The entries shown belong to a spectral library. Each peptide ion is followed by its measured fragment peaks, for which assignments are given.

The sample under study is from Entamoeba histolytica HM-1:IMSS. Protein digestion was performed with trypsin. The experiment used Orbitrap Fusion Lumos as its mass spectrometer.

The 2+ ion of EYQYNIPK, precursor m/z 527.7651
110.071 ... 8
120.081 ... 41
129.102 ... 100 "y(1)-H2O"
130.065 ... 5
130.086 ... 18 "y(1)-NH3"
136.076 ... 70 "imm(Y)"
143.081 ... 5
147.113 ... 30 "y(1)"
159.092 ... 19
161.092 ... 5
173.092 ... 7
175.119 ... 11
187.144 ... 12
189.087 ... 16
191.103 ... 24
201.123 ... 7
215.139 ... 6
223.108 ... 6
226.155 ... 9 "y(2)-H2O"
242.114 ... 16
244.166 ... 64 "y(2)"
244.213 ... 75
247.108 ... 40
265.118 ... 23 "a(2)"
275.102 ... 14 "b(2)-H2O"
278.114 ... 9
292.129 ... 10
300.203 ... 51
340.198 ... 7
357.250 ... 6 "y(3)"
372.705 ... 5
389.145 ... 8
392.145 ... 6
397.293 ... 5
403.162 ... 17 "b(3)-H2O"
406.173 ... 7 "int. QYN"
423.225 ... 6
471.293 ... 5 "y(4)"
471.733 ... 9
476.245 ... 7
493.208 ... 6
521.803 ... 8
573.336 ... 5
581.341 ... 9
589.333 ... 6
590.333 ... 10
595.337 ... 9
595.839 ... 10
601.331 ... 10
606.290 ... 6
634.357 ... 13 "y(5)"
681.305 ... 14
699.331 ... 5
701.359 ... 6
718.391 ... 5
726.340 ... 10
745.386 ... 8 "y(6)-NH3"
762.413 ... 8 "y(6)"
787.408 ... 8
814.360 ... 31
815.353 ... 6
826.404 ... 6
839.425 ... 6
942.454 ... 8
Match confidence: 0.99

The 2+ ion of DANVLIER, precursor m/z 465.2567
99.055 ... 4
101.017 ... 5
102.055 ... 7 "imm(E)"
110.071 ... 21
120.081 ... 18
129.102 ... 19
130.086 ... 11
136.076 ... 27
141.066 ... 12
147.113 ... 18
158.092 ... 4 "y(1)-NH3"
159.076 ... 68 "a(2)"
171.113 ... 4
175.119 ... 34 "y(1)"
183.112 ... 4
185.129 ... 5
186.087 ... 8 "int. AN"
186.124 ... 19 "int. NV-CO"
187.071 ... 36 "b(2)"
214.118 ... 7 "int. NV"
216.044 ... 8
240.134 ... 5
244.039 ... 20
244.213 ... 10
258.145 ... 9
263.069 ... 5
267.116 ... 4
269.124 ... 5
276.155 ... 7
283.104 ... 6 "b(3)-H2O"
284.161 ... 5
287.135 ... 6 "y(2)-NH3"
300.203 ... 7
301.114 ... 33 "b(3)"
304.161 ... 31 "y(2)"
343.107 ... 4
355.160 ... 4
372.188 ... 6 "a(4)"
387.189 ... 5
400.182 ... 6 "b(4)"
400.219 ... 4 "y(3)-NH3"
409.705 ... 19
417.246 ... 51 "y(3)"
431.211 ... 4
432.713 ... 9
468.246 ... 8
471.293 ... 8
490.227 ... 4
530.329 ... 100 "y(4)"
552.266 ... 9
553.269 ... 10
620.302 ... 7
629.398 ... 36 "y(5)"
639.383 ... 4
653.287 ... 6
666.353 ... 5
721.349 ... 11
726.413 ... 15 "y(6)-NH3"
743.439 ... 43 "y(6)"
781.378 ... 5
791.366 ... 4
818.403 ... 10
824.462 ... 5
825.446 ... 10
Match confidence: 0.99

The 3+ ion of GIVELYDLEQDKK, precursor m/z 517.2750
157.133 ... 70
159.092 ... 39
171.113 ... 57 "b(2)"
175.119 ... 35
185.128 ... 39
186.087 ... 16
186.123 ... 18
187.144 ... 47
197.128 ... 14
201.123 ... 61
214.119 ... 19
215.139 ... 52
221.084 ... 12
229.118 ... 94
239.095 ... 11
243.133 ... 17
244.213 ... 50
246.156 ... 12
249.160 ... 30
258.145 ... 10
275.208 ... 30 "y(2)"
279.098 ... 13
299.171 ... 22
300.203 ... 30
324.130 ... 14
342.201 ... 14 "int. IVE"
367.173 ... 10
374.171 ... 10
375.173 ... 15
392.179 ... 15 "int. LYD"
395.167 ... 14
410.216 ... 25
473.283 ... 19
508.250 ... 11
519.758 ... 20 "y(8)^2+"
520.277 ... 62
521.279 ... 100
538.298 ... 51
576.300 ... 30 "y(9)^2+"
586.367 ... 14
594.285 ... 34
597.298 ... 11
631.817 ... 20 "y(10)-H2O^2+"
634.363 ... 32
635.366 ... 33
640.821 ... 12 "y(10)^2+"
647.333 ... 27 "y(5)"
675.818 ... 13
691.381 ... 24
691.878 ... 41
700.384 ... 64
724.378 ... 36
725.380 ... 85
734.436 ... 10
748.423 ... 10
757.427 ... 14
760.419 ... 44 "y(6)"
819.424 ... 24
847.476 ... 15
848.478 ... 39
875.446 ... 65 "y(7)"
919.515 ... 28
1038.510 ... 74 "y(8)"
1151.595 ... 34 "y(9)"
Match confidence: 0.99

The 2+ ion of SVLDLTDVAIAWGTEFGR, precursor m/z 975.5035
159.091 ... 11 "imm(W)"
159.113 ... 53 "a(2)"
175.119 ... 8 "y(1)"
181.083 ... 5
187.108 ... 40 "b(2)"
201.123 ... 5 "int. LD-CO"
214.118 ... 5
227.174 ... 5
229.118 ... 17 "int. LD"
232.140 ... 11 "y(2)"
244.212 ... 13
270.144 ... 5
282.180 ... 5 "b(3)-H2O"
284.160 ... 8
288.154 ... 6
294.181 ... 10
299.170 ... 5
300.191 ... 11 "b(3)"
312.154 ... 8 "int. DLT-H2O"
316.150 ... 5 "int. TDV"
328.187 ... 5 "int. VLD"
330.166 ... 5 "int. DLT"
342.201 ... 11 "int. LDL"
379.207 ... 13 "y(3)"
397.209 ... 17 "b(4)-H2O"
411.219 ... 5
415.220 ... 40 "b(4)"
445.191 ... 7 "int. DLTD"
498.253 ... 7
510.292 ... 7 "b(5)-H2O"
528.299 ... 15 "b(5)"
540.264 ... 6
544.259 ... 6
558.273 ... 6
609.295 ... 9 "y(5)"
611.338 ... 6 "b(6)-H2O"
613.280 ... 5
615.295 ... 7
666.321 ... 46 "y(6)"
683.287 ... 10
688.320 ... 6
726.362 ... 10 "b(7)-H2O"
744.374 ... 12 "b(7)"
785.924 ... 5
787.380 ... 5
852.398 ... 62 "y(7)"
889.381 ... 5
896.468 ... 7 "b(9)-H2O"
923.437 ... 95 "y(8)"
966.918 ... 5
1019.486 ... 5 "y(9)-NH3"
1036.393 ... 5
1036.519 ... 72 "y(9)"
1107.557 ... 100 "y(10)"
1206.627 ... 42 "y(11)"
1251.657 ... 5
1252.665 ... 7
1321.655 ... 46 "y(12)"
1422.704 ... 76 "y(13)"
1535.805 ... 18 "y(14)"
1536.774 ... 14
1650.817 ... 24 "y(15)"
1651.795 ... 11
1763.905 ... 6 "y(16)"
Match confidence: 0.99